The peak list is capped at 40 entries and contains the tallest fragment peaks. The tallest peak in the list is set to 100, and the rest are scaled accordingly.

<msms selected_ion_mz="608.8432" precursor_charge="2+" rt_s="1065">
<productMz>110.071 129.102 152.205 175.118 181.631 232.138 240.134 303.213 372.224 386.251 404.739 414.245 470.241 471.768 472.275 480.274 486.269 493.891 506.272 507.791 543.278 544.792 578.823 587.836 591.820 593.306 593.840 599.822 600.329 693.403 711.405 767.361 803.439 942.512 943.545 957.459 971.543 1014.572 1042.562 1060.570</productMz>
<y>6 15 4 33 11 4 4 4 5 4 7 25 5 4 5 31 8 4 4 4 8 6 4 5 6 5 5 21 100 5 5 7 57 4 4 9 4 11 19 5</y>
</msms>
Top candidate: KERPLSPYAR (99%)
PTMs: none
Chemical formula: C54H89N17O15
Precursor mass error: -0.5 ppm
Intensity explained: 71%
Bonds covered: 8 of 9
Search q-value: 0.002
Observed mass: 1215.672 Da
Order not fixed by the main ion series: P4-L5
Ions assigned:
- 175.118: y1+
- 240.134: b2-H2O+
- 386.251: a3+
- 404.739: b7++
- 414.245: b3+
- 471.768: y8-NH3++
- 472.275: y8-NH3++ isotope
- 480.274: y8++
- 486.269: b8++
- 506.272: y4+
- 544.792: y9++
- 593.306: y5+
- 600.329: prec-NH3++
- 693.403: b6-H2O+
- 711.405: b6+
- 803.439: y7+
- 942.512: y8-NH3+
- 971.543: b8+
- 1014.572: a9+
- 1042.562: b9+

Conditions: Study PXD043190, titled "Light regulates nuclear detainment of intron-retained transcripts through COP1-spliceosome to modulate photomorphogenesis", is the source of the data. Taxonomy: Arabidopsis thaliana. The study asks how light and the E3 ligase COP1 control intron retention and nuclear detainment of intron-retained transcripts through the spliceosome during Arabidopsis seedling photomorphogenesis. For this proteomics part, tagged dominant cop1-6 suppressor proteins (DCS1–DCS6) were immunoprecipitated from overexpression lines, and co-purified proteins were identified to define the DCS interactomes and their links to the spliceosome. Recorded for this sample: genotype: DCS3 overexpression (HA tag); treatment: immunoprecipitation bait DCS3 (HA tag). The proteins were cleaved with trypsin. The instrument was Orbitrap Fusion, and the fragmentation method was HCD.